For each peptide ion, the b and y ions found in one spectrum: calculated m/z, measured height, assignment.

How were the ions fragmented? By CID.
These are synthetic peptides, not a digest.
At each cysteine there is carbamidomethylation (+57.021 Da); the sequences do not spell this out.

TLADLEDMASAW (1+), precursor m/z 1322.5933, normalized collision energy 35
514.2871, 5.0 = b(5)
643.3297, 5.0 = b(6)
758.3567, 22.5 = b(7)
889.3972, 22.5 = b(8)
922.3975, 5.0 = y(8)
960.4343, 62.5 = b(9)
1047.4663, 37.5 = b(10)
1108.4615, 7.5 = y(10)
1118.5034, 100.0 = b(11)

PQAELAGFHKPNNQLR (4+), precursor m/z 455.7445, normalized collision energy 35
175.1190, 2.0 = y(1)
226.1186, 12.0 = b(2)
265.6559, 5.0 = y(4)^2+
288.2030, 4.0 = y(2)
297.1557, 5.0 = b(3)
336.1895, 21.0 = y(8)^3+
371.2037, 4.0 = y(6)^2+
385.2123, 16.0 = y(9)^3+
392.8769, 2.0 = b(11)^3+
404.2195, 44.0 = y(10)^3+
416.2616, 5.0 = y(3)
426.1983, 17.0 = b(4)
427.8985, 33.0 = y(11)^3+
435.2512, 16.0 = y(7)^2+
465.5932, 13.0 = y(12)^3+
503.7807, 32.0 = y(8)^2+
508.6074, 3.0 = y(13)^3+
511.5917, 3.0 = b(14)^3+
530.3045, 3.0 = y(4)
532.2864, 47.0 = y(14)^3+
539.2824, 27.0 = b(5)
540.2853, 10.0 = b(10)^2+
574.9727, 9.0 = y(15)^3+
577.3149, 19.0 = y(9)^2+
588.8116, 4.0 = b(11)^2+
605.8256, 100.0 = y(10)^2+
610.3195, 5.0 = b(6)
641.3442, 34.0 = y(11)^2+
645.8331, 3.0 = b(12)^2+
667.3409, 10.0 = b(7)
697.8862, 13.0 = y(12)^2+
741.4002, 20.0 = y(6)
762.4075, 4.0 = y(13)^2+
869.4952, 3.0 = y(7)

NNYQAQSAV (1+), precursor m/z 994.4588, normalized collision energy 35
392.1565, 6.8 = b(3)
404.2140, 2.3 = y(4)
475.2511, 3.4 = y(5)
520.2150, 11.4 = b(4)
591.2521, 22.7 = b(5)
603.3097, 10.2 = y(6)
719.3107, 35.2 = b(6)
766.3730, 17.0 = y(7)
806.3428, 40.9 = b(7)
877.3799, 100.0 = b(8)
880.4159, 4.5 = y(8)

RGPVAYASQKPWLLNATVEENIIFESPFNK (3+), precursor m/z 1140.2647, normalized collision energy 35
358.1979, 2.0 = b(7)^2+
401.7140, 2.0 = b(8)^2+
408.2242, 3.0 = y(3)
410.2510, 12.0 = b(4)
465.7432, 2.0 = b(9)^2+
481.2881, 14.0 = b(5)
505.2769, 41.0 = y(4)
529.7907, 4.0 = b(10)^2+
547.7977, 4.0 = y(9)^2+
578.3171, 6.0 = b(11)^2+
592.3090, 49.0 = y(5)
644.3515, 24.0 = b(6)
669.3405, 8.0 = y(11)^2+
671.3568, 9.0 = b(12)^2+
715.3886, 45.0 = b(7)
721.3515, 17.0 = y(6)
727.8988, 11.0 = b(13)^2+
733.8618, 5.0 = y(12)^2+
783.3959, 4.0 = y(13)^2+
784.4408, 38.0 = b(14)^2+
802.4206, 21.0 = b(8)
833.9198, 18.0 = y(14)^2+
841.4623, 23.0 = b(15)^2+
868.4199, 88.0 = y(7)
869.4384, 34.0 = y(15)^2+
876.9808, 23.0 = b(16)^2+
926.4598, 9.0 = y(16)^2+
927.5047, 27.0 = b(17)^2+
930.4792, 80.0 = b(9)
977.0389, 36.0 = b(18)^2+
981.5040, 75.0 = y(8)
1039.5438, 23.0 = y(18)^2+
1041.5602, 58.0 = b(19)^2+
1058.5741, 100.0 = b(10)
1094.5880, 43.0 = y(9)
1106.0814, 36.0 = b(20)^2+
1132.5835, 2.0 = y(19)^2+
1155.6270, 12.0 = b(11)
1163.1029, 16.0 = b(21)^2+
1181.1099, 8.0 = y(20)^2+
1208.6310, 35.0 = y(10)
1219.6450, 54.0 = b(22)^2+
1245.1573, 16.0 = y(21)^2+
1276.1870, 85.0 = b(23)^2+
1309.1866, 7.0 = y(22)^2+
1337.6736, 39.0 = y(11)
1341.7062, 11.0 = b(12)
1349.7212, 42.0 = b(24)^2+
1352.7026, 28.0 = y(23)^2+
1388.2212, 12.0 = y(24)^2+
1414.2426, 28.0 = b(25)^2+
1454.7903, 12.0 = b(13)
1457.7585, 56.0 = b(26)^2+
1466.7162, 81.0 = y(12)
1469.7529, 13.0 = y(25)^2+
1505.2715, 8.0 = y(26)^2+
1506.2849, 6.0 = b(27)^2+
1554.8057, 3.0 = y(27)^2+
1565.7845, 38.0 = y(13)
1567.8744, 22.0 = b(14)
1579.8191, 12.0 = b(28)^2+
1631.8428, 6.0 = y(29)^2+
1636.8406, 21.0 = b(29)^2+
1666.8323, 46.0 = y(14)
1681.9172, 5.0 = b(15)
1737.8694, 22.0 = y(15)
1752.9543, 5.0 = b(16)
1851.9124, 28.0 = y(16)
1854.0021, 13.0 = b(17)
1964.9963, 13.0 = y(17)

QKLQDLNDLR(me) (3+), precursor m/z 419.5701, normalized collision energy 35
189.1346, 7.0 = y(1)
209.1264, 1.0 = y(3)^2+
257.1608, 2.0 = b(2)
266.1479, 14.0 = y(4)^2+
302.2187, 46.0 = y(2)
307.1689, 5.0 = b(5)^2+
322.6899, 11.0 = y(5)^2+
363.7109, 38.0 = b(6)^2+
370.2449, 3.0 = b(3)
380.2034, 7.0 = y(6)^2+
417.2456, 2.0 = y(3)
444.2327, 2.0 = y(7)^2+
478.2458, 12.0 = b(8)^2+
498.3035, 3.0 = b(4)
500.7747, 9.0 = y(8)^2+
531.2885, 100.0 = y(4)
534.7878, 1.0 = b(9)^2+
564.8222, 6.0 = y(9)^2+
613.3304, 6.0 = b(5)
644.3726, 5.0 = y(5)
726.4145, 6.0 = b(6)
759.3995, 5.0 = y(6)

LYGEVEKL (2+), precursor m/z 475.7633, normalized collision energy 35
260.1969, 3.0 = y(2)
277.1547, 25.0 = b(2)
334.1761, 2.0 = b(3)
389.2395, 4.0 = y(3)
410.2160, 7.0 = b(7)^2+
419.2213, 5.0 = y(7)^2+
463.2187, 5.0 = b(4)
488.3079, 7.0 = y(4)
562.2871, 3.0 = b(5)
617.3505, 3.0 = y(5)
674.3719, 100.0 = y(6)
691.3297, 6.0 = b(6)
819.4247, 7.0 = b(7)
837.4352, 14.0 = y(7)

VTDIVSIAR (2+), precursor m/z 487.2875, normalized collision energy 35
175.1190, 8.0 = y(1)
201.1234, 27.0 = b(2)
246.1561, 12.0 = y(2)
316.1503, 20.0 = b(3)
329.7159, 4.0 = y(6)^2+
359.2401, 20.0 = y(3)
387.2294, 3.0 = y(7)^2+
429.2344, 47.0 = b(4)
437.7533, 6.0 = y(8)^2+
446.2722, 77.0 = y(4)
528.3028, 35.0 = b(5)
545.3406, 100.0 = y(5)
615.3348, 7.0 = b(6)
658.4246, 16.0 = y(6)
728.4189, 4.0 = b(7)
773.4516, 84.0 = y(7)
799.4560, 3.0 = b(8)
874.4993, 9.0 = y(8)